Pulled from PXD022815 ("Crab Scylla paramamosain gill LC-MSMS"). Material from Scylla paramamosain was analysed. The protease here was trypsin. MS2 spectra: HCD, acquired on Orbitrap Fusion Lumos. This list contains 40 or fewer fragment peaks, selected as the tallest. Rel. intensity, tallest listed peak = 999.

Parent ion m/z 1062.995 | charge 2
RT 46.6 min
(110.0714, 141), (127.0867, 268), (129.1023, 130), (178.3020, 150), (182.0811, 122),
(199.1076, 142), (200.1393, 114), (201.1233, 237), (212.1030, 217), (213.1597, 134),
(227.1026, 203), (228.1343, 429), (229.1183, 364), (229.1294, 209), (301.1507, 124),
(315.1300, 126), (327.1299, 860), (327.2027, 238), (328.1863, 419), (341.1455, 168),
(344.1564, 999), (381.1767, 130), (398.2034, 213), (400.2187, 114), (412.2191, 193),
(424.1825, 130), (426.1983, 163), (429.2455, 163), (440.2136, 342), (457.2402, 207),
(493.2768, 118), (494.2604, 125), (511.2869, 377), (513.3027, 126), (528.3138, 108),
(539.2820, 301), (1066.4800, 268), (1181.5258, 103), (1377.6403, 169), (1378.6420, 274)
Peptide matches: {"DLEERPNPDNPGAPENTLF": "60%", "none of these": "40%"}
Precursor neutral mass: 2123.975 Da
Peak annotations:
(110.0714, 141) [none], (127.0867, 268) [none], (129.1023, 130) [none], (178.3020, 150) [none], (182.0811, 122) [none],
(199.1076, 142) [none], (200.1393, 114) [none], (201.1233, 237) [a(2)], (212.1030, 217) [none], (213.1597, 134) [none],
(227.1026, 203) [none], (228.1343, 429) [none], (229.1183, 364) [b(2)], (229.1294, 209) [none], (301.1507, 124) [none],
(315.1300, 126) [none], (327.1299, 860) [none], (327.2027, 238) [none], (328.1863, 419) [none], (341.1455, 168) [none],
(344.1564, 999) [none], (381.1767, 130) [none], (398.2034, 213) [none], (400.2187, 114) [none], (412.2191, 193) [none],
(424.1825, 130) [none], (426.1983, 163) [none], (429.2455, 163) [none], (440.2136, 342) [none], (457.2402, 207) [none],
(493.2768, 118) [none], (494.2604, 125) [y(4)], (511.2869, 377) [none], (513.3027, 126) [none], (528.3138, 108) [none],
(539.2820, 301) [none], (1066.4800, 268) [b(9)], (1181.5258, 103) [none], (1377.6403, 169) [none], (1378.6420, 274) [none]